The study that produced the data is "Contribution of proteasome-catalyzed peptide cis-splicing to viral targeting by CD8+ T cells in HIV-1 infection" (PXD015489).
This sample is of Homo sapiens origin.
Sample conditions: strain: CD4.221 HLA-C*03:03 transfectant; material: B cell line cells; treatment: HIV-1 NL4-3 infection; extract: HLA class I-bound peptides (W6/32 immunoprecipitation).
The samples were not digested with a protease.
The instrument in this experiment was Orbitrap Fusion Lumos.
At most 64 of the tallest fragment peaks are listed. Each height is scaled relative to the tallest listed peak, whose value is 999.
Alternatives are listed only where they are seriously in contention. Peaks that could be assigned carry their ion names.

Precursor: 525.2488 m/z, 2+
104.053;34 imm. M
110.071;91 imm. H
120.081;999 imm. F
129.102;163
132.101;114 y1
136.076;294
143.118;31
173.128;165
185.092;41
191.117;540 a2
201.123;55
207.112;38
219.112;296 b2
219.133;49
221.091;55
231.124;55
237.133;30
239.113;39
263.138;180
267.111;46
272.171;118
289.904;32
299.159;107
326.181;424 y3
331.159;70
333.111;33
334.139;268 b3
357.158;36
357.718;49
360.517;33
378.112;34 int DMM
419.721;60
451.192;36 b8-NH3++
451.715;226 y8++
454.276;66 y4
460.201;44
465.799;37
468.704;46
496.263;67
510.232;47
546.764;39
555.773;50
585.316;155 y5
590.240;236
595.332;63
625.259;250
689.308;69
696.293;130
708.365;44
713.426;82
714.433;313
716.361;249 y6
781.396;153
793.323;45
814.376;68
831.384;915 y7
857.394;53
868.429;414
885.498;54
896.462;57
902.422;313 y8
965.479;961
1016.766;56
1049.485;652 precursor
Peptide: FADMMKHGL
Assignment confidence: secure
Chemical formula: C46H72N12O12S2 | Error: -0.3 ppm | Matched intensity: 51% | Bonds covered: 7 of 8 | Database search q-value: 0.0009 | Organism: Homo sapiens | Measured neutral mass: 1048.483 Da | Stretches of unproven order: H7-G8